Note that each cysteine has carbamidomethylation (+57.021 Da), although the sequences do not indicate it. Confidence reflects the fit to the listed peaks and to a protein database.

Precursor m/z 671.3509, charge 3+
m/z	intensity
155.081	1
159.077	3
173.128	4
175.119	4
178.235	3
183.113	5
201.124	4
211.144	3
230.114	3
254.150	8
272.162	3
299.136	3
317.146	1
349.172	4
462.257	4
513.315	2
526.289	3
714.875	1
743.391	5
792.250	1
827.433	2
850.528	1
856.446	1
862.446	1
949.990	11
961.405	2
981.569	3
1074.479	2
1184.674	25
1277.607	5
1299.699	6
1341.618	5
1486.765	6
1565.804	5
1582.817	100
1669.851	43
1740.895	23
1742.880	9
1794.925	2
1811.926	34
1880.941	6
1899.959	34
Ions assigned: 175.12 y1 +R, 513.32 y4 +PLQ, 1184.67 y9, 1299.70 y10 +D, 714.88 y11++ +E, 743.39 y12++ +G, 1582.82 y13 +P, 1669.85 y14 +S, 1740.90 y15 +A, 1811.93 y16 +A, 949.99 y17++ +S, 201.12 b2 +IS, 272.16 b3 +A, 850.53 y7-NH3, 981.57 y8-NH3, 1565.80 y13-NH3, 1880.94 y17-H2O, 183.11 b2-H2O, 254.15 b3-H2O, 173.13 a2, 155.08 PG internal, 159.08 SA internal, 211.14 PL internal, 230.11 SAA internal, 317.15 SAAS internal
Best hit: ISAASPGEDWMVVRPLQR - very high, 99%
Molecular formula: C88H142N26O26S
Calculated mass: 2011.0309 Da
From protein: Glucosamine 6-phosphate N-acetyltransferase (LOC113498931, A0A7E5W302)

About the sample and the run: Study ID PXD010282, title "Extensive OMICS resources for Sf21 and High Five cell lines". The study covers Spodoptera frugiperda and Trichoplusia ni. Experimental condition: strain: High Five; material: cells; extract: tryptic peptides, high pH reversed-phase prefractionated; method: MaxQuant Andromeda peak list, HCD FTMS. Protease used: trypsin. Fragment peaks have been charge-reduced to 1+ wherever their charge could be determined.